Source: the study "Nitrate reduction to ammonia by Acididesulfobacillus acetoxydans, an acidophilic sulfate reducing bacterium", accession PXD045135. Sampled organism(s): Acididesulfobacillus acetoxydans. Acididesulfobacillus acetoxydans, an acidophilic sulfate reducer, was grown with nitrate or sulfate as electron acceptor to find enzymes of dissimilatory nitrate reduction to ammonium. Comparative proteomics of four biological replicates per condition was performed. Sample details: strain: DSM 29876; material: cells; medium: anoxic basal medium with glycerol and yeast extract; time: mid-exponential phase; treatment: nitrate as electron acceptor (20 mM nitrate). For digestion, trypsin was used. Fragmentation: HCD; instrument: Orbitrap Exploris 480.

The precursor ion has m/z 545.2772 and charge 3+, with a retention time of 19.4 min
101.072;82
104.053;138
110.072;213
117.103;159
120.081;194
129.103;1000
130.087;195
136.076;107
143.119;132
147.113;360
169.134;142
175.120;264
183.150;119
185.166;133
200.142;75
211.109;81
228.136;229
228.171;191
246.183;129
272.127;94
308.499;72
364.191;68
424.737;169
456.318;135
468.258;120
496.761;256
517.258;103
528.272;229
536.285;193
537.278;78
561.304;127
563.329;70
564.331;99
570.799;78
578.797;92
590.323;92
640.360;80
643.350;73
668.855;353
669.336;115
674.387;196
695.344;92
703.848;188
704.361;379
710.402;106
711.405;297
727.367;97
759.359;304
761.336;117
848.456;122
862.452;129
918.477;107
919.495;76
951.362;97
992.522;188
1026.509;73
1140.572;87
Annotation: 147.11 is y(1); 246.18 is y(2); 456.32 is y(4); 918.48 is y(8); 528.27 is y(9)²⁺; 578.80 is y(10)²⁺; 703.85 is y(12)²⁺; 228.14 is b(2); 129.10 is y(1)-H2O; 130.09 is y(1)-NH3; 228.17 is y(2)-H2O; 695.34 is y(12)-NH3²⁺; 759.36 is y(13)-NH3²⁺; 211.11 is b(2)-NH3; 200.14 is a(2); 101.07 is Q immonium; 104.05 is M immonium; 110.07 is H immonium; 136.08 is Y immonium
Proposed peptides:
  VQSYTHAEMMPIVK - 0.99
Calculated mass: 1632.8004 Da
Mass error: +5.7 ppm
Share of listed intensity explained: 42%
Protein's organism: Acididesulfobacillus acetoxydans
Observed mass: 1632.810 Da
Stretches of unproven order: V1-Q2, S3-Y4, A7-M10, P11-I12